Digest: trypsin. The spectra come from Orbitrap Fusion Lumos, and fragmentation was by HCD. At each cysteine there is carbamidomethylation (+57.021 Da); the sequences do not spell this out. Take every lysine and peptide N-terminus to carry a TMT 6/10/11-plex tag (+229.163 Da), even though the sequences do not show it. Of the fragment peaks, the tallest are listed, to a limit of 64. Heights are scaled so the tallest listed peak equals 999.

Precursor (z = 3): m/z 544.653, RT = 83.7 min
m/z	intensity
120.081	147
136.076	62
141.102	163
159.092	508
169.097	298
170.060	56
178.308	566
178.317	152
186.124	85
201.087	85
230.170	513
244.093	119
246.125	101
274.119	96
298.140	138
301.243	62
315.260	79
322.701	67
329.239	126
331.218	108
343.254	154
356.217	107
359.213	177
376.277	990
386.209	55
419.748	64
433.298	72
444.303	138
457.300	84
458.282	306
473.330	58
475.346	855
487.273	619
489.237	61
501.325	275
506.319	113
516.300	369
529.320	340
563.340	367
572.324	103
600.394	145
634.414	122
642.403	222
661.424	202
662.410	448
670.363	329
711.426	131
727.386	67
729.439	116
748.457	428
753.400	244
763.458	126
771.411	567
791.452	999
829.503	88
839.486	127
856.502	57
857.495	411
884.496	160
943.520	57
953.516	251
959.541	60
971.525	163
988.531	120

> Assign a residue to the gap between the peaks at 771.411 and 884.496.
Gap: 113.085 | Match: leucine or isoleucine (L/I) | Residue mass: 113.084

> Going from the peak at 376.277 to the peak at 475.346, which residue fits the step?
The spacing comes out at 99.069. That corresponds to valine (V), residue mass 99.068.

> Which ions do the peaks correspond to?
y1 at 376.277; y2 at 475.346; y3 at 661.424; y3++ at 331.218; y4 at 748.457; b1 at 329.239; b2 at 458.282; b4 at 670.363; b5 at 771.411; b6 at 884.496; b7 at 971.525; y3-NH3++ at 322.701; b5-H2O at 753.400; b7-H2O at 953.516; a1 at 301.243; a6 at 856.502; W immonium at 159.092; whole tag at 230.170

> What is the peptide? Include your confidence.
1. VEPDTLSWVK - confident

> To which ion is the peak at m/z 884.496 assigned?
Identity of m/z 884.496: b6 - the first 6 residues (VEPDTL), charge 1+.

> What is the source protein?
Prolyl endopeptidase (At1g76140, F4I2A0), residues 234 to 243 (shared; other genes: 5).